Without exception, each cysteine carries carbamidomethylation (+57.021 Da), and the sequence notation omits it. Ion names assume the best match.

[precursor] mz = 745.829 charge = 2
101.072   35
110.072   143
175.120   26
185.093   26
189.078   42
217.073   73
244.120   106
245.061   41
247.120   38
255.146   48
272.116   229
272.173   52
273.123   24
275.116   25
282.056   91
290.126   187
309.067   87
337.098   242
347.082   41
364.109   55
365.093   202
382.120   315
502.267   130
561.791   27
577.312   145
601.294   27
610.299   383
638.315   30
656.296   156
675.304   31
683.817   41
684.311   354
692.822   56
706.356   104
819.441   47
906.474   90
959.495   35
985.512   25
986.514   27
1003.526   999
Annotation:
175.12: y1
272.17: y2
577.31: y5
706.36: y6
819.44: y7
906.47: y8
1003.53: y9
502.27: y9++
255.15: y2-NH3
985.51: y9-H2O
561.79: y10-H2O++
110.07: imm. H
986.51: y9-H2O isotope
Possible identities: {"(carb)-M(ox)CHPSIEGFTPR": "90%"}
PTMs: carbamylation on the N-terminus and oxidation on M1 | Elemental formula: C62H95N19O20S2 | Explained intensity: 39% | Cleavages seen: 7 of 11 | Organism: Homo sapiens | Order taken from the database: M1-H3, G8-T10

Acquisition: Sampled organism(s): Homo sapiens. Recorded for this sample: method: Q Exactive, LC-MS/MS. Digestion of the proteins employed trypsin. Precursor fragmentation: HCD.